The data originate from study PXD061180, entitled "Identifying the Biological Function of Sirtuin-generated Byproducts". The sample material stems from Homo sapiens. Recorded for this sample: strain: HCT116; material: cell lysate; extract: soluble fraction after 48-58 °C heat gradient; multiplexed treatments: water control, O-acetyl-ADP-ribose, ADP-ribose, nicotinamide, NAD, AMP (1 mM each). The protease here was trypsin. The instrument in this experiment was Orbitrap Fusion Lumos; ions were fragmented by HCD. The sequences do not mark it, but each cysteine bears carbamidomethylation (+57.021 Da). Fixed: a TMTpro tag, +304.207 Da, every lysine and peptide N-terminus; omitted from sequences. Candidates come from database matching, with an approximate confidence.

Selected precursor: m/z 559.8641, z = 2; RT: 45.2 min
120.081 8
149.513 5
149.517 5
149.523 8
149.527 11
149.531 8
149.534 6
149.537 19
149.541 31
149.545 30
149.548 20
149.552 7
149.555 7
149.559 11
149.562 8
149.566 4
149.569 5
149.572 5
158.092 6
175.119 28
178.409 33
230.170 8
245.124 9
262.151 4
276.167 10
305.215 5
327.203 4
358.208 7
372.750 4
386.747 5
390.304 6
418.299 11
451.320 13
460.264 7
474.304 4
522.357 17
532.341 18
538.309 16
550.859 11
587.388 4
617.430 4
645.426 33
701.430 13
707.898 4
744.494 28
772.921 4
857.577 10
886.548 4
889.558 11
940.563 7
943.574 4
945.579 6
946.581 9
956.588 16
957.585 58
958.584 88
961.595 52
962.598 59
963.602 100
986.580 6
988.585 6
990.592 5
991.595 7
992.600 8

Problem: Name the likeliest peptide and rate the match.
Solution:
#1 INLVLSR 0.99

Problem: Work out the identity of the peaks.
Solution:
  158.092 y1-NH3
  175.119 y1
  245.124 y2-NH3
  262.151 y2
  305.215 tag ion
  327.203 int NLV
  358.208 y3-NH3
  390.304 a1
  418.299 b1
  474.304 y4
  532.341 b2
  550.859 prec-H2O(2+)
  587.388 y5
  617.430 a3
  645.426 b3
  701.430 y6
  744.494 b4
  857.577 b5

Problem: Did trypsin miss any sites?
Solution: No missed cleavages.

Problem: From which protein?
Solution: Dihydrofolate reductase (DHFR, P00374), residues 72 to 78 (not unique: other genes encoding it, 1).

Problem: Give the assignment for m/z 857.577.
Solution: What appears at m/z 857.577 is b5, namely the first 5 residues (INLVL), charge 1+.

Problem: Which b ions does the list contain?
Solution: b1, b2, b3, b4 and b5.